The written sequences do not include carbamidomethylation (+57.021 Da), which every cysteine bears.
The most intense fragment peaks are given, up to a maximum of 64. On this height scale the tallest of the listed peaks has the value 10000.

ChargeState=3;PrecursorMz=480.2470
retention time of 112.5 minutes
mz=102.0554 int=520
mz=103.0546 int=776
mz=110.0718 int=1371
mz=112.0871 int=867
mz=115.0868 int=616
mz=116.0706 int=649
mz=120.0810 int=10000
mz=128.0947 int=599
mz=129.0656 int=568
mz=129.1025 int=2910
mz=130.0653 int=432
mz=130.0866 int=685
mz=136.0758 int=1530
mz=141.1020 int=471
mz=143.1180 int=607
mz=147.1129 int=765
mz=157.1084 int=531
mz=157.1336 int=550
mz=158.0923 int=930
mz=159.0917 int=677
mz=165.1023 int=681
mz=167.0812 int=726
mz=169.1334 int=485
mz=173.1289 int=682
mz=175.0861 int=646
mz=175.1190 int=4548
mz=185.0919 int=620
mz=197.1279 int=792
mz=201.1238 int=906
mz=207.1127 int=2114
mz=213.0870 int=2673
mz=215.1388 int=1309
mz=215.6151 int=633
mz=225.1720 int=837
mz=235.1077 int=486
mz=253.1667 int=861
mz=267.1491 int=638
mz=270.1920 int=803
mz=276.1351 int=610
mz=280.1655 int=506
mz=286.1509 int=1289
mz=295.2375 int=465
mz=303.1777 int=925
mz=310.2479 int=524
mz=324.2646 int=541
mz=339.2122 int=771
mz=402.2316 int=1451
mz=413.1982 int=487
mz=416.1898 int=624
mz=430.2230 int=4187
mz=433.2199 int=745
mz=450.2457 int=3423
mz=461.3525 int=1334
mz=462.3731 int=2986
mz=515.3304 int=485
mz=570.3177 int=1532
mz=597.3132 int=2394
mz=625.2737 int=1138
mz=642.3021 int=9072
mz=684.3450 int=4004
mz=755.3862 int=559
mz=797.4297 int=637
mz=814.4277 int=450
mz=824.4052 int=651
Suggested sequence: RLCPDISFFQR (0.99)
PTMs: only the fixed ones
Elemental formula: C64H99N19O17S
Monoisotopic mass: 1437.7187 Da
Precursor mass error: +0.3 ppm
Source protein: TBC1 domain family member 13 (TBC1D13, Q9NVG8)
Residues: 129-139
Neutral mass: 1437.719 Da
Identified fragments:
mz=102.0554 int=520 (?)
mz=103.0546 int=776 (?)
mz=110.0718 int=1371 (?)
mz=112.0871 int=867 (immonium R-NH3)
mz=115.0868 int=616 (?)
mz=116.0706 int=649 (?)
mz=120.0810 int=10000 (immonium F)
mz=128.0947 int=599 (?)
mz=129.0656 int=568 (?)
mz=129.1025 int=2910 (?)
mz=130.0653 int=432 (?)
mz=130.0866 int=685 (?)
mz=136.0758 int=1530 (?)
mz=141.1020 int=471 (?)
mz=143.1180 int=607 (?)
mz=147.1129 int=765 (?)
mz=157.1084 int=531 (y1-H2O)
mz=157.1336 int=550 (?)
mz=158.0923 int=930 (y1-NH3)
mz=159.0917 int=677 (?)
mz=165.1023 int=681 (?)
mz=167.0812 int=726 (?)
mz=169.1334 int=485 (?)
mz=173.1289 int=682 (int(IS-CO))
mz=175.0861 int=646 (?)
mz=175.1190 int=4548 (y1)
mz=185.0919 int=620 (int(PD-CO))
mz=197.1279 int=792 (?)
mz=201.1238 int=906 (int(IS))
mz=207.1127 int=2114 (int(SF-CO))
mz=213.0870 int=2673 (int(PD))
mz=215.1388 int=1309 (?)
mz=215.6151 int=633 (b3 2+)
mz=225.1720 int=837 (?)
mz=235.1077 int=486 (int(SF))
mz=253.1667 int=861 (b2-NH3)
mz=267.1491 int=638 (?)
mz=270.1920 int=803 (b2)
mz=276.1351 int=610 (int(FQ))
mz=280.1655 int=506 (?)
mz=286.1509 int=1289 (y2-NH3)
mz=295.2375 int=465 (?)
mz=303.1777 int=925 (y2)
mz=310.2479 int=524 (?)
mz=324.2646 int=541 (?)
mz=339.2122 int=771 (?)
mz=402.2316 int=1451 (a3)
mz=413.1982 int=487 (b3-NH3)
mz=416.1898 int=624 (?)
mz=430.2230 int=4187 (b3)
mz=433.2199 int=745 (y3-NH3)
mz=450.2457 int=3423 (y3)
mz=461.3525 int=1334 (?)
mz=462.3731 int=2986 (?)
mz=515.3304 int=485 (?)
mz=570.3177 int=1532 (?)
mz=597.3132 int=2394 (y4)
mz=625.2737 int=1138 (b5-NH3)
mz=642.3021 int=9072 (b5)
mz=684.3450 int=4004 (y5)
mz=755.3862 int=559 (b6)
mz=797.4297 int=637 (y6)
mz=814.4277 int=450 (?)
mz=824.4052 int=651 (b7-H2O)

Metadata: The specimen is from Homo sapiens. Recorded for this sample: strain: HUVEC (primary human umbilical vein endothelial cells); material: endothelial cells; treatment: interleukin 1-beta; extract: cytoplasmic fraction; method: Q Exactive, data-dependent acquisition, label-free. Digestion was done with trypsin. The peptide ions were fragmented by HCD.